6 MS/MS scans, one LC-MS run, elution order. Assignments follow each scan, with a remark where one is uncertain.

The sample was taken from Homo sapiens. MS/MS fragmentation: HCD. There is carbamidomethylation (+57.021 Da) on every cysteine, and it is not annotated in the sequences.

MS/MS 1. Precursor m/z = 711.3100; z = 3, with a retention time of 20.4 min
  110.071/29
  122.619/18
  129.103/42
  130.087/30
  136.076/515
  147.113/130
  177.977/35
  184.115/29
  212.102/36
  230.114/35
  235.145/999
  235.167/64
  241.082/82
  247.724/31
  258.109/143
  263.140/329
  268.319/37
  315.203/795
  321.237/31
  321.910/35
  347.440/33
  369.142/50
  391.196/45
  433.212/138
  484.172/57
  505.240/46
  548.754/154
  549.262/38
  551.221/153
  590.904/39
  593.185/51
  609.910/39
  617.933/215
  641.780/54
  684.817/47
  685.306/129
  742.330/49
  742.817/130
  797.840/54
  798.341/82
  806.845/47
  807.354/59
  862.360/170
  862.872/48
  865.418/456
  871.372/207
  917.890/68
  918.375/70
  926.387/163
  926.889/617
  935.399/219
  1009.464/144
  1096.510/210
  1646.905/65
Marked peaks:
110.071  H immonium
129.103  y1-H2O
130.087  y1-NH3
136.076  Y immonium
147.113  y1
230.114  internal QE-CO
235.145  a2
258.109  internal QE
263.140  b2
315.203  y3
391.196  b3
433.212  y8²⁺
505.240  y10²⁺
548.754  y11²⁺
551.221  internal PSHND
641.780  y13²⁺
685.306  y14²⁺
742.817  y15²⁺
797.840  y16-H2O²⁺
798.341  y16-NH3²⁺
806.845  y16²⁺
862.360  y17-H2O²⁺
865.418  y8
871.372  y17²⁺
926.387  y18-H2O²⁺
926.889  y18-NH3²⁺
935.399  y18²⁺
1009.464  y10
1096.510  y11
Candidate sequences:
1. YVQEQDSGQ(deam)SGSPSHNDPAK (moderate, 80%)
2. YVQEQ(deam)DSGQSGSPSHNDPAK (very weak, 5%)
From protein: Nuclear factor 1 B-type (NFIB, O00712)
Residues: 183-202
Precursor neutral mass: 2130.908 Da

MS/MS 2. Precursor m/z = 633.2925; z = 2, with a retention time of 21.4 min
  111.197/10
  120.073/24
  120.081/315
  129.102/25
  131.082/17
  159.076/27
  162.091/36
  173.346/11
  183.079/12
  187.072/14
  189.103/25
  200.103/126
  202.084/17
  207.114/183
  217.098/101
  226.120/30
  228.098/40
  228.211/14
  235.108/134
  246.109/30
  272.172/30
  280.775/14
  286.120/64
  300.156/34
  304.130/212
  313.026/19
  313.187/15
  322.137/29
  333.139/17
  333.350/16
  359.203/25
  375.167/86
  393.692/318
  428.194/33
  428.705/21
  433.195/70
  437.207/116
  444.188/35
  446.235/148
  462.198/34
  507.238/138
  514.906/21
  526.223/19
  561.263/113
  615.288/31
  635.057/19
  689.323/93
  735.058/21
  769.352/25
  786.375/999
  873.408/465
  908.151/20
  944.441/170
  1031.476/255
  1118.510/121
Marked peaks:
120.081  F immonium
131.082  internal SA-CO
159.076  internal SA
207.114  a2
217.098  b2-H2O
226.120  internal PQ
228.098  internal SSA-H2O
235.108  b2
246.109  internal SSA
272.172  y2
304.130  b3-H2O
322.137  b3
333.139  internal SSAS
359.203  y3
375.167  b4-H2O
393.692  y7²⁺
437.207  y8²⁺
446.235  y4
462.198  b5-H2O
507.238  y10-H2O²⁺
561.263  y5
689.323  y6
769.352  y7-NH3
786.375  y7
873.408  y8
944.441  y9
1031.476  y10
1118.510  y11
Candidate sequences:
1. FSSASPQDSSPR (very strong, 99%)
Bonds covered: 10 of 11
From protein: Nuclear factor 1 B-type (NFIB, O00712)
Residues: 324-335
Precursor neutral mass: 1264.570 Da
Stretches of unproven order: P11-R12

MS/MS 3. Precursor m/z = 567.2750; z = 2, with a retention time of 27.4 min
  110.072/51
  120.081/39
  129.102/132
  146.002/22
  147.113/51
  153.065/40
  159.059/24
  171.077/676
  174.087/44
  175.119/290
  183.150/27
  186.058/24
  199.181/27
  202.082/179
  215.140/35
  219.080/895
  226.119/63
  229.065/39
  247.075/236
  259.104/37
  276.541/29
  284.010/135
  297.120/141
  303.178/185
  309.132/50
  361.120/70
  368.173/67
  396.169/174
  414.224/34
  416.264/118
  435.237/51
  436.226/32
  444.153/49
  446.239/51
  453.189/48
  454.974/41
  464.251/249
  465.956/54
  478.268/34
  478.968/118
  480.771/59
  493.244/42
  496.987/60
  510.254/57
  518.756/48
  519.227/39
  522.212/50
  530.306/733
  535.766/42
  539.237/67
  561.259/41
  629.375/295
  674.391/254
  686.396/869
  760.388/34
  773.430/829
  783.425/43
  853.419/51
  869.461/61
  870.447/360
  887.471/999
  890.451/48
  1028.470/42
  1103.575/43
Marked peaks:
174.087  internal NS-CO
175.119  y1
202.082  internal NS
219.080  a2
229.065  b2-H2O
247.075  b2
259.104  internal NSG
303.178  y2
361.120  b3
416.264  y3
435.237  y8-H2O²⁺
530.306  y4
629.375  y5
686.396  y6
773.430  y7
869.461  y8-H2O
870.447  y8-NH3
887.471  y8
Candidate sequences:
1. DMNSGVNLQR (very strong, 99%)
Bonds covered: 8 of 9
From protein: Nuclear factor 1 B-type (NFIB, O00712)
Residues: 252-261
Precursor neutral mass: 1132.535 Da
Stretches of unproven order: D1-M2

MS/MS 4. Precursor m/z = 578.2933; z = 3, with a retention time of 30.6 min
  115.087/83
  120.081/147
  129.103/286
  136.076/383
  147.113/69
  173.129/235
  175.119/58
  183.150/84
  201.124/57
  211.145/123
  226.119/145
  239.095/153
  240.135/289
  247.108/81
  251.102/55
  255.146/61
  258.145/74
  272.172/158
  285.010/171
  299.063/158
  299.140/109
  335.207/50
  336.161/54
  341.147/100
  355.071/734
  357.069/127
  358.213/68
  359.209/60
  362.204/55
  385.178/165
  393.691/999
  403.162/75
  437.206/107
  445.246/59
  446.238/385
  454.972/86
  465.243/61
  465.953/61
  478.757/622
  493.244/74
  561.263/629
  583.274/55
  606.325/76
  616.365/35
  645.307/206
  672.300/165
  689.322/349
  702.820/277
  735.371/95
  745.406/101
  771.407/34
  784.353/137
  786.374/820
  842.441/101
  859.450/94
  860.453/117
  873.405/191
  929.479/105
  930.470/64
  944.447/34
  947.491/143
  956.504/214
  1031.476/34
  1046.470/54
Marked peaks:
120.081  F immonium
175.119  y1
183.150  internal PL-CO
211.145  internal PL
226.119  internal PQ
240.135  b2-H2O
255.146  y2-NH3
258.145  b2
272.172  y2
336.161  y6-H2O²⁺
341.147  internal PQD
358.213  internal PLF
359.209  y3
385.178  y7-NH3²⁺
393.691  y7²⁺
437.206  y8²⁺
445.246  internal PLFS
446.238  y4
465.243  b9-H2O²⁺
561.263  y5
672.300  y6-NH3
689.322  y6
771.407  b7-H2O
786.374  y7
842.441  b8-H2O
860.453  b8
873.405  y8
929.479  b9-H2O
944.447  y9
947.491  b9
1031.476  y10
Candidate sequences:
1. EKPLFSSASPQDSSPR (very strong, 99%)
Bonds covered: 11 of 15
From protein: Nuclear factor 1 B-type (NFIB, O00712)
Residues: 320-335
Precursor neutral mass: 1731.858 Da
Stretches of unproven order: E1-K2, P3-S6

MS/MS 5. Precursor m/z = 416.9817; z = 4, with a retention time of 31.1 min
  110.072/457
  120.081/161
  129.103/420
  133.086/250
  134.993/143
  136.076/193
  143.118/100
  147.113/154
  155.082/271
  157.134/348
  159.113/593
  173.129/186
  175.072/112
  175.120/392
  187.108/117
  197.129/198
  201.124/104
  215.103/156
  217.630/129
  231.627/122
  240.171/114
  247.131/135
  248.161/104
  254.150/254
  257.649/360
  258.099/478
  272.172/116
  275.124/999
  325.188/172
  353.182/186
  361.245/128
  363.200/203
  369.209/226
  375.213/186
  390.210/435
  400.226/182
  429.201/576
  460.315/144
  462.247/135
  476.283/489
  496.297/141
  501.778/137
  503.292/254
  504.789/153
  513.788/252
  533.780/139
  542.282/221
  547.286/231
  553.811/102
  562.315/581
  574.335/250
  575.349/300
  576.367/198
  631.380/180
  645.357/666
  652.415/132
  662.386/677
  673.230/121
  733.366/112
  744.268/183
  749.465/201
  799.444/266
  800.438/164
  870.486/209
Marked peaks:
110.072  H immonium
155.082  internal PG
159.113  internal SV-CO
173.129  internal IS-CO
175.120  y1
187.108  internal SV
201.124  internal IS
215.103  b4²⁺
247.131  a2
254.150  internal PGV
275.124  b2
325.188  internal GIPG
363.200  y3
375.213  y11³⁺
400.226  y7²⁺
429.201  b4
462.247  internal PGVAH
476.283  y4
504.789  y10-H2O²⁺
513.788  y10²⁺
542.282  b5
562.315  y11²⁺
575.349  y5
645.357  y6-NH3
662.386  y6
799.444  y7
870.486  y8
Candidate sequences:
1. HHPGIPGVAHSVISTR (very strong, 99%)
Bonds covered: 11 of 15
From protein: Nuclear factor 1 B-type (NFIB, O00712)
Residues: 343-358
Precursor neutral mass: 1663.898 Da
Stretches of unproven order: P3-G4, G7-V8, S14-T15

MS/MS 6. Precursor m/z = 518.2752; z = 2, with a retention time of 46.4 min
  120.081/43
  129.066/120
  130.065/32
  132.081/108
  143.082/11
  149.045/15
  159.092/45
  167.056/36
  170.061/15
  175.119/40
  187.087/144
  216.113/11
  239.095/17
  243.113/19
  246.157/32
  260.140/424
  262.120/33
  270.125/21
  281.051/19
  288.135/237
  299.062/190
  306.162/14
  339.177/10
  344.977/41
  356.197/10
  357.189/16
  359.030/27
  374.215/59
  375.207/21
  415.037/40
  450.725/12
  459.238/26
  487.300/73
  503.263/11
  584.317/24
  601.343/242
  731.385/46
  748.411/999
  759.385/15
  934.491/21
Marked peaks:
120.081  F immonium
159.092  W immonium
175.119  y1
246.157  y2
260.140  a2
262.120  internal FN
270.125  b2-H2O
288.135  b2
357.189  y3-NH3
374.215  y3
459.238  y7-NH3²⁺
487.300  y4
503.263  internal FNLQ
584.317  y5-NH3
601.343  y5
731.385  y6-NH3
748.411  y6
934.491  y7
Candidate sequences:
1. TWFNLQAR (very strong, 99%)
Bonds covered: 7 of 7
Precursor neutral mass: 1034.536 Da
Stretches of unproven order: none